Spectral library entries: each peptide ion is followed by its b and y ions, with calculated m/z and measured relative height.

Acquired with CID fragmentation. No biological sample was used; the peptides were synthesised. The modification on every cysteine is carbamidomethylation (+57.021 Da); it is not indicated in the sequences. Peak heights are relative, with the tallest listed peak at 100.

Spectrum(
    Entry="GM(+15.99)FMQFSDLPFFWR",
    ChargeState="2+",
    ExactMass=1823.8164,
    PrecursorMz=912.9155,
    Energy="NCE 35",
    moz=[352.133,361.198,483.173,508.267,534.269,611.232,655.335,671.833,737.353,752.388,758.300,810.887,845.332,865.472,884.405,960.359,980.499,1067.531,1073.443,1170.496,1214.599,1317.564,1342.658,1464.633,1473.698,1620.767,1650.712],
    i=[1,11,4,9,1,4,4,2,2,100,10,5,5,16,16,6,9,27,44,3,20,7,8,15,2,1,6],
    ion=["b3+","y2+","b4+","y3+","y8++","b5+","y4+","y10++","y11++","y5+","b6+","y12++","b7+","y6+","y13++","b8+","y7+","y8+","b9+","b10+","y9+","b11+","y10+","b12+","y11+","y12+","b13+"]
)

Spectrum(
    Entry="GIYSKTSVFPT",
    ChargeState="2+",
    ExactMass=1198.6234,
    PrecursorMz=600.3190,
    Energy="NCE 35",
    moz=[171.113,217.118,275.155,334.176,364.187,369.195,390.219,421.208,463.255,492.263,515.266,540.790,549.303,550.287,571.808,650.351,651.335,737.383,779.430,836.451,866.462,983.520,1029.525,1080.572],
    i=[1,45,1,4,62,1,1,5,2,2,46,19,9,6,14,6,9,4,8,77,17,100,22,1],
    ion=["b2+","y2+","b5++","b3+","y3+","b7++","y7++","b4+","y4+","b9++","y9++","b10++","b5+","y5+","y10++","b6+","y6+","b7+","y7+","b8+","y8+","b9+","y9+","b10+"]
)

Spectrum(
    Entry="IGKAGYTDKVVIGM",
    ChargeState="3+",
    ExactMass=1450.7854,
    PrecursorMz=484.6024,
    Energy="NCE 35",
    moz=[150.058,150.108,171.113,207.080,214.137,295.668,299.208,320.164,323.701,346.192,370.245,381.215,403.706,419.232,427.266,431.739,513.270,517.287,518.301,541.781,566.822,577.300,590.330,623.364,641.347,646.396,651.874,669.858,691.377,761.423,806.404,862.470,934.499,1025.534,1033.568,1082.555,1132.636,1153.592],
    i=[12,12,1,23,1,1,1,10,1,4,1,1,4,3,2,2,1,5,2,1,58,7,5,100,5,3,66,22,9,5,2,1,1,1,1,1,1,1],
    ion=["y1+","b3++","b2+","y2+","b5++","b6++","b3+","y3+","y6++","b7++","b4+","y7++","b8++","y4+","b5+","y8++","y9++","b10++","y5+","y10++","b11++","y11++","b6+","b12++","y12++","y6+","b13++","y13++","b7+","y7+","b8+","y8+","b9+","y9+","b10+","y10+","b11+","y11+"]
)

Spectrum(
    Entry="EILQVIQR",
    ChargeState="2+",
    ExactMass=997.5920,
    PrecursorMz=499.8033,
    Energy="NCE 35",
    moz=[175.119,243.134,258.169,303.178,322.198,356.218,378.740,416.262,435.282,484.277,515.330,583.345,643.389,696.429,756.473,824.488,869.557],
    i=[10,18,1,60,14,8,46,100,2,9,88,15,48,10,36,4,1],
    ion=["y1+","b2+","y4++","y2+","y5++","b3+","y6++","y3+","y7++","b4+","y4+","b5+","y5+","b6+","y6+","b7+","y7+"]
)